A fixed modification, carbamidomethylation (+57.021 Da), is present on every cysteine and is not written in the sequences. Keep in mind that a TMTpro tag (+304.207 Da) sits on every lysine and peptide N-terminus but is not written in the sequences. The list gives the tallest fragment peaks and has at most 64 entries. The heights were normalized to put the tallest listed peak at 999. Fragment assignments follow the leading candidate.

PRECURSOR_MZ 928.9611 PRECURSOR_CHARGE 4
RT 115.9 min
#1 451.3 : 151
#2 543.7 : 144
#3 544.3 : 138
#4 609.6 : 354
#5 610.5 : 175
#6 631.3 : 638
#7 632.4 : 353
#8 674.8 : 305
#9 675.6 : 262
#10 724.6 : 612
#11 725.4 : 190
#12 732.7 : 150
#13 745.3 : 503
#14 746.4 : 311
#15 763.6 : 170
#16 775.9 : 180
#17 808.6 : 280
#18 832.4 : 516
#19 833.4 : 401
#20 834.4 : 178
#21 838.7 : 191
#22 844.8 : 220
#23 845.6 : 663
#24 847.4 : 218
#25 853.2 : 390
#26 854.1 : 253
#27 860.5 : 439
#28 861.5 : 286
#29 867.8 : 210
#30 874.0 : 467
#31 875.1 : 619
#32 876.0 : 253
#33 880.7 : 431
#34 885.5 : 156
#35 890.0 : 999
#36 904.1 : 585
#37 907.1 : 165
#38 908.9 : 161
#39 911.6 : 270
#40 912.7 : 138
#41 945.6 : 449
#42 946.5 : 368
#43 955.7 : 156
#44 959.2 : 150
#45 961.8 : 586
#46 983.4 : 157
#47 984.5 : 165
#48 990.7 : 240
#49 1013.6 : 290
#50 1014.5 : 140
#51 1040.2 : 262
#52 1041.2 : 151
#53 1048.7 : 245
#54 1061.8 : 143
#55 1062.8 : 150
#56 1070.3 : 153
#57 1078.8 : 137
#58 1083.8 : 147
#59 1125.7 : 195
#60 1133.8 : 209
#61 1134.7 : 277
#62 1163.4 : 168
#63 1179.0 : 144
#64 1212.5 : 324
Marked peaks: y5 631.3 | y6 745.3 | y7 832.4 | y8 945.6 | y15(2+) 875.1 | y19(2+) 1133.8 | b5 860.5 | b15(2+) 1040.2 | b5 13C 861.5
Ranked matches:
- QLLSNPEMMVQIM(+15.99)ENPFVQSMLSNPDLMR (medium, 65%)
- QLLSNPEMM(+15.99)VQIMENPFVQSMLSNPDLMR (very low, 10%)
- QLLSNPEM(+15.99)MVQIMENPFVQSMLSNPDLMR (very low, 5%)
- QLLSNPEMMVQIMENPFVQSM(+15.99)LSNPDLMR (very low, 5%)
From protein: Ubiquilin-1 (UBQLN1, Q9UMX0)
Position in protein: 178-206

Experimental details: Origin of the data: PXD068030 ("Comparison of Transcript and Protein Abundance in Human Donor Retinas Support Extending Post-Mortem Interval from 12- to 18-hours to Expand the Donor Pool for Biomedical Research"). The sample comes from Homo sapiens. Retina punches were lysed in SDS/TEAB by bead beating and sonication, then S-Trap trypsin digested and TMTpro 16-plex labelled. The mixture was split into 20 online high-pH fractions, then run on low-pH 140-min RP LC on an Orbitrap Eclipse with SPS-MS3. The sample: material: retina (macular punch inferior to fovea); mixed in multiplex: post-mortem interval 12 h and 18 h, 7 donors; fraction: high pH fraction 32% acetonitrile. Digestion: trypsin. Note that the data were acquired on Orbitrap Eclipse with CID fragmentation. Fragment m/z values are accurate only to about 0.5.